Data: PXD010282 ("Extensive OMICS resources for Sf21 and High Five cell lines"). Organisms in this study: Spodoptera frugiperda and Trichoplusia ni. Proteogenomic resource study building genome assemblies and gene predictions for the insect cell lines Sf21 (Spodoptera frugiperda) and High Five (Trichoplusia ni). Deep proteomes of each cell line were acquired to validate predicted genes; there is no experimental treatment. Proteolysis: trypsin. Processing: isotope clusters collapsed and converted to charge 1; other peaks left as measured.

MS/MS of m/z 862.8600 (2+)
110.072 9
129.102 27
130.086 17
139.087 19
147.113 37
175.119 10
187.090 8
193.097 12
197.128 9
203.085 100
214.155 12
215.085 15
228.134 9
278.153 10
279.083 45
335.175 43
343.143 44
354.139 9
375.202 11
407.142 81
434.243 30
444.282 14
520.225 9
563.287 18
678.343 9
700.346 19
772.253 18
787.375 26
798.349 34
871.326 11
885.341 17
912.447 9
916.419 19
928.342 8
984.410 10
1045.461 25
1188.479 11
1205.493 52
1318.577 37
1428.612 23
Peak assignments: 147.113: y(1) +K; 278.153: y(2) +M; 335.175: y(3) +G; 434.243: y(4) +V; 563.287: y(5) +E; 700.346: y(6) +H; 787.375: y(7) +S; 916.419: y(8) +E; 1045.461: y(9) +E; 1205.493: y(10) +C(cam); 1318.577: y(11) +L; 279.083: b(2) +M(ox)M; 407.142: b(3) +Q; 520.225: b(4) +L; 129.102: y(1)-H2O; 130.086: y(1)-NH3; 1428.612: y(12)-H2O; 215.085: b(2)-CH4SO; 343.143: b(3)-CH4SO; 354.139: ESH internal; 110.072: imm H
Possible peptides:
#1 M(ox)MQLC(cam)EESHEVGMK	about even, 50%
#2 MM(ox)QLC(cam)EESHEVGMK	about even, 45%
Positional isomers that this scan does not fully resolve.
Species: Spodoptera frugiperda